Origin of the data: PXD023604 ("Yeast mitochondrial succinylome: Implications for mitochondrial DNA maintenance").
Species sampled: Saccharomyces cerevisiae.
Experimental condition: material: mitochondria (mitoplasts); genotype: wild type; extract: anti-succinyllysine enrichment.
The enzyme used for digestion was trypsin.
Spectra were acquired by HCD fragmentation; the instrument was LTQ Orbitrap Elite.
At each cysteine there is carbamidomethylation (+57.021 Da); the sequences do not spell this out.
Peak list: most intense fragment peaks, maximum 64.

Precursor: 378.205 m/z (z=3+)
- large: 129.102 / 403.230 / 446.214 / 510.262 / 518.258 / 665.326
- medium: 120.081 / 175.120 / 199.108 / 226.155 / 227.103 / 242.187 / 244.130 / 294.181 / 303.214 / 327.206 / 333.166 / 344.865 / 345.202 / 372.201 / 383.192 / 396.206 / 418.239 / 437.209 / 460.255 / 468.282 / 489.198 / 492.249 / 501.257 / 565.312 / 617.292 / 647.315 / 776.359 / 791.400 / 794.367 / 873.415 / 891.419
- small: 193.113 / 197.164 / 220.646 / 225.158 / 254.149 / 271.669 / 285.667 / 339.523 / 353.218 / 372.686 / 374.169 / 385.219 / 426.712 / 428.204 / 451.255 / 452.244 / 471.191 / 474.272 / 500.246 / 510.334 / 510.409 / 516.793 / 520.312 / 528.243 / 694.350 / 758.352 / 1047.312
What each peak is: y1 = 175.12, y2 = 403.23, y3 = 518.26, y4 = 665.33, y4(2+) = 333.17, y5 = 794.37, y6 = 891.42, y6(2+) = 446.21, y7(2+) = 510.26, b2 = 242.19, b4 = 468.28, y2-18 = 385.22, y3-18 = 500.25, y4-18 = 647.32, y5-18 = 776.36, y6-18 = 873.42, y6-18(2+) = 437.21, y7-18(2+) = 501.26, b2-17 = 225.16, b4-17 = 451.26, p-18(3+) = 372.20, internal-PE-28 = 199.11, internal-KP = 226.16, internal-PE = 227.10, internal-PEF = 374.17, internal-PEFD = 489.20, imm(F) = 120.08
Suggested sequence: LKPEFDK[+100.0160]R (prob. 0.99)
Modifications: succinylation on K7
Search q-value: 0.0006
Source protein: Peroxiredoxin PRX1, mitochondrial (PRX1, P34227)